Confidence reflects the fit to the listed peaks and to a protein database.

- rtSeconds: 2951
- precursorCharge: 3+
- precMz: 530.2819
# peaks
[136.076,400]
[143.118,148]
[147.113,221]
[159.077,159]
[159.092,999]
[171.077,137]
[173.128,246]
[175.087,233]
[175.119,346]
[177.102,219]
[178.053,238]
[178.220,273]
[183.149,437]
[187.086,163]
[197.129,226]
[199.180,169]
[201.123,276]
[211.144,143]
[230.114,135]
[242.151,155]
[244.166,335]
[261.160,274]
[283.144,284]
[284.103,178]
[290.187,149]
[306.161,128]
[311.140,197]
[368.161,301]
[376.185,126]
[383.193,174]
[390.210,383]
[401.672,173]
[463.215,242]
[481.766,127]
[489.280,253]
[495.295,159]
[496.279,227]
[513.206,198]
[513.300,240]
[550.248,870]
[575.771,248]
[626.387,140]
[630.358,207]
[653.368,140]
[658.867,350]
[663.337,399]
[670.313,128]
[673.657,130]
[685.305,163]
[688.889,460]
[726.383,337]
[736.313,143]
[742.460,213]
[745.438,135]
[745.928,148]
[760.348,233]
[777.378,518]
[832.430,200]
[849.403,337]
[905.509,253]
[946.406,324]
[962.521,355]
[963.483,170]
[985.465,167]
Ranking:
  QITGLLWNLSSNDK (99%)
Calculated mass: 1587.8257 Da
Error: -1.1 ppm
Backbone bonds with an ion: 9 of 13
Residues whose order the peaks leave open: Q1-I2, T3-L5, N12-D13
Assignments: 147.113 y1, 376.185 y3, 463.215 y4, 550.248 y5, 663.337 y6, 777.378 y7, 242.151 b2, 513.300 b5, 626.387 b6, 760.348 y7-17, 383.193 b4-17, 495.295 b5-18, 496.279 b5-17, 159.092 imm(W)

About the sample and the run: Taxonomy: Homo sapiens. The sample: strain: HEK-293T; material: cells; genotype: Flag-CDK4 overexpression; treatment: anti-Flag immunoprecipitation; time: 48 h after transfection; extract: Flag M2-agarose pull-down, SDS-PAGE. Digested with trypsin. How were the spectra acquired? On Orbitrap Fusion Lumos, using HCD.